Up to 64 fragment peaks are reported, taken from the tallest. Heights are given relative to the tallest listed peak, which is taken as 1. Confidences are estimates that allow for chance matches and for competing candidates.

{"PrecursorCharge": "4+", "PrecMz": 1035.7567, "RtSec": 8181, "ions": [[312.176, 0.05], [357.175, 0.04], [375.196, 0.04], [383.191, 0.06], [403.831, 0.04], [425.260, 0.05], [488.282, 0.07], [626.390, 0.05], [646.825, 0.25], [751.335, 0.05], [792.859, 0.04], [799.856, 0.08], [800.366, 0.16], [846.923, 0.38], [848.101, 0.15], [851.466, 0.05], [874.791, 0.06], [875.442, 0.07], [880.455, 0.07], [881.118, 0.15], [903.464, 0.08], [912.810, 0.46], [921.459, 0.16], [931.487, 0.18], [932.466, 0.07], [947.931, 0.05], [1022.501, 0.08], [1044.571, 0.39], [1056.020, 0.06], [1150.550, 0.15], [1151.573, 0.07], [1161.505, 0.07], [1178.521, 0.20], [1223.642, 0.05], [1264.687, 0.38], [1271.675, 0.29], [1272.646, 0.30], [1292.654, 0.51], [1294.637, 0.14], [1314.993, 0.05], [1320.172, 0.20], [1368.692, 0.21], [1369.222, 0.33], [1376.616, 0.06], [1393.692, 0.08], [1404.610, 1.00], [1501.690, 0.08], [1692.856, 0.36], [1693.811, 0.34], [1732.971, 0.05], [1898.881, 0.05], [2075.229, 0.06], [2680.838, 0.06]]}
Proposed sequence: SLGEGNGSPNHQPEPPPPVTDNLLPTTTPQEAQQWLHR (90%)
Mods: none
Theoretical neutral mass: 4139.0097 Da
Error: -2.9 ppm
Matched intensity: 53%
From protein: Alpha-globin transcription factor CP2 (TFCP2, Q12800)
Location: 302-339
Protein's organism: Homo sapiens
Order taken from the database: S1-Q12, P13-E14, P17-L23, P25-T27, P29-W35, H37-R38
Ion assignments:
mz,ion
312.176,y2
357.175,internal-LGEG
425.260,y3
488.282,internal-PPPPV
646.825,y10++
751.335,b15++
799.856,b16++
846.923,y14++
848.101,y22+++
880.455,y23+++
903.464,y15++
912.810,y24+++
921.459,y7-NH3
1161.505,b12-NH3
1178.521,b12
1292.654,y10
1320.172,y23++
1368.692,y24++
1376.616,a14
1393.692,y11
1404.610,b14
1692.856,y14

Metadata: Sample from Homo sapiens. The sample: strain: K562; treatment: none (nuclear proteome); extract: nuclear extract, FASP digest; method: label-free, SAX fractionation; fraction: SAX pH 4. Peptides were fragmented with HCD.